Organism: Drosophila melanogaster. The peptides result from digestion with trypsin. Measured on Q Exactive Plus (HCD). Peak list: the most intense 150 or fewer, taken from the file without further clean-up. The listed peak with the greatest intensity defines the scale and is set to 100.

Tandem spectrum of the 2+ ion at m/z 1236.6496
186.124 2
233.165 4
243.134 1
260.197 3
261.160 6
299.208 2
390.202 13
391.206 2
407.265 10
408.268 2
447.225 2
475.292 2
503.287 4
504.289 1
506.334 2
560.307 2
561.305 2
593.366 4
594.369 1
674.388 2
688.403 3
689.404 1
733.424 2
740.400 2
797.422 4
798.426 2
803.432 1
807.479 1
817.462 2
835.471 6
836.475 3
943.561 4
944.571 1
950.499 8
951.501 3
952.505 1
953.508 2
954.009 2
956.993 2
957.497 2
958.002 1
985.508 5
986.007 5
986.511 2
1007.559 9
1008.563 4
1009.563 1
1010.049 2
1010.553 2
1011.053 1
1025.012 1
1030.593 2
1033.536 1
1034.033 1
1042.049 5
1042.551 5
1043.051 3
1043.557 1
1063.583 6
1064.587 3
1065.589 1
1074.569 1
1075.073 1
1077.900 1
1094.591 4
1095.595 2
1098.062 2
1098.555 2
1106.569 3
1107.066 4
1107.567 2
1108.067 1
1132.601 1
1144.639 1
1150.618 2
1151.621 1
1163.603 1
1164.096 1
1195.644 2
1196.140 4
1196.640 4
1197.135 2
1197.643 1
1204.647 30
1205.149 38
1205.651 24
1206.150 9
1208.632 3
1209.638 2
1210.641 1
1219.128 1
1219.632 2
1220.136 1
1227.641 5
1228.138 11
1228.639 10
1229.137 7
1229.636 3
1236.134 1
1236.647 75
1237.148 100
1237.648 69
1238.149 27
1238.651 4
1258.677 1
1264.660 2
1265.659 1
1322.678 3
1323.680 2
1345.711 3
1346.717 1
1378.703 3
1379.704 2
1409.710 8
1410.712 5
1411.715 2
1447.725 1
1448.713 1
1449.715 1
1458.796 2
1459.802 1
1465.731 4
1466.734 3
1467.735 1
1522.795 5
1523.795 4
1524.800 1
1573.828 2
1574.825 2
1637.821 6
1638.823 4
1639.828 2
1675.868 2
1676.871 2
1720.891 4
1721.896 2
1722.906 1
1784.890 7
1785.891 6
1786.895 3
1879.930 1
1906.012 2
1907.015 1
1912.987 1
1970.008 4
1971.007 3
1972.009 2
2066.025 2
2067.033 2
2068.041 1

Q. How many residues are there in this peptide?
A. 22 residues long.

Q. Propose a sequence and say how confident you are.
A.
1) FLEIGKFDLSNNSPLGM[Oxidation]SVFLK: almost certain, 99%

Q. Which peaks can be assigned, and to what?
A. 1237.148 (prec 2+ isotope), 1236.647 (prec 2+), 1237.648 (prec 2+ 2nd isotope), 1205.149 (prec-CH4SO 2+ isotope), 1204.647 (prec-CH4SO 2+), 1238.149 (prec 2+ 3rd isotope), 1205.651 (prec-CH4SO 2+ 2nd isotope), 390.202 (b3), 1228.138 (prec-NH3 2+), 1228.639 (prec-NH3 2+ isotope), 407.265 (y3), 1206.150 (prec-CH4SO 2+ 3rd isotope), 1007.559 (y9), 950.499 (b8), 1409.710 (y13), 1229.137 (prec-NH3 2+ 2nd isotope), 1784.890 (y16), 835.471 (b7), 1785.891 (y16 isotope), 1063.583 (b9), 261.160 (b2), 1637.821 (y15), 1227.641 (prec-H2O 2+), 986.007 (y18 2+ isotope), 1522.795 (y14), 1410.712 (y13 isotope), 1042.049 (y19 2+), 985.508 (y18 2+), 1042.551 (y19 2+ isotope), 593.366 (y5), 1008.563 (y9 isotope), 233.165 (a2), 1465.731 (b13), 797.422 (y7), 1638.823 (y15 isotope), 1094.591 (y10), 1523.795 (y14 isotope), 503.287 (b4), 943.561 (y9-CH4SO), 1970.008 (y18), 1107.066 (y20 2+ isotope), 1720.891 (y16-CH4SO), 1466.734 (b13 isotope), 1971.007 (y18 isotope), 1378.703 (b12), 1786.895 (y16 2nd isotope), 951.501 (b8 isotope), 260.197 (y2), 1322.678 (y12), 1345.711 (y13-CH4SO), 1064.587 (b9 isotope), 1043.051 (y19 2+ 2nd isotope), 1208.632 (y11), 1106.569 (y20 2+), 836.475 (b7 isotope), 688.403 (b6), 1229.636 (prec-NH3 2+ 3rd isotope), 391.206 (b3 isotope), 1573.828 (y15-CH4SO), 1721.896 (y16-CH4SO isotope), 1323.680 (y12 isotope), 986.511 (y18 2+ 2nd isotope), 506.334 (y4), 1150.618 (b10), 1675.868 (b15), 186.124 (internal GK), 1095.595 (y10 isotope), 1107.567 (y20 2+ 2nd isotope), 1676.871 (b15 isotope), 1010.553 (y19-CH4SO 2+ isotope), 408.268 (y3 isotope), 957.497 (y17 2+ isotope), 299.208 (internal IGK), 475.292 (a4), 1264.660 (b11), 1972.009 (y18 2nd isotope), 560.307 (b5), 817.462 (b7-H2O), 1379.704 (b12 isotope), 733.424 (y7-CH4SO), 953.508 (y18-CH4SO 2+), 798.426 (y7 isotope), 1411.715 (y13 2nd isotope), 2066.025 (b19), 2067.033 (b19 isotope), 1639.828 (y15 2nd isotope), 1906.012 (y18-CH4SO), 1574.825 (y15-CH4SO isotope), 1458.796 (y14-CH4SO), 1010.049 (y19-CH4SO 2+), 954.009 (y18-CH4SO 2+ isotope), 956.993 (y17 2+), 1030.593 (y10-CH4SO), 1209.638 (y11 isotope), 740.400 (y6), 1524.800 (y14 2nd isotope), 1459.802 (y14-CH4SO isotope), 1907.015 (y18-CH4SO isotope), 1346.717 (y13-CH4SO isotope), 1163.603 (b21 2+), 1448.713 (b13-NH3), 594.369 (y5 isotope), 1258.677 (y12-CH4SO), 944.571 (y9-CH4SO isotope), 1075.073 (y20-CH4SO 2+ isotope), 243.134 (internal LE), 1065.589 (b9 2nd isotope), 1447.725 (b13-H2O), 1164.096 (b21 2+ isotope), 1265.659 (b11 isotope), 1467.735 (b13 2nd isotope), 1009.563 (y9 2nd isotope), 1151.621 (b10 isotope), 1449.715 (b13-NH3 isotope), 1722.906 (y16-CH4SO 2nd isotope), 1108.067 (y20 2+ 3rd isotope), 1043.557 (y19 2+ 3rd isotope), 1025.012 (b19-NH3 2+), 1912.987 (y17), 958.002 (y17 2+ 2nd isotope), 807.479 (a7), 1011.053 (y19-CH4SO 2+ 2nd isotope), 1132.601 (b10-H2O), 1144.639 (y11-CH4SO), 504.289 (b4 isotope), 1074.569 (y20-CH4SO 2+), 689.404 (b6 isotope), 2068.041 (b19 2nd isotope), 952.505 (b8 2nd isotope), 1210.641 (y11 2nd isotope), 1879.930 (b17)

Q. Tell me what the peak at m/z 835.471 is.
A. Ion b7 is the peak at m/z 835.471: the first 7 residues (FLEIGKF), charge 1+.

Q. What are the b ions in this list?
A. b2, b3, b4, b5, b6, b7, b8, b9, b10, b11, b12, b13, b15, b17, b19 and b21.

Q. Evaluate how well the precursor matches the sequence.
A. Theoretical m/z = 1236.6458, thus error = +3.1 ppm.

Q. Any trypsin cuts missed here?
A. n = 1; after K6.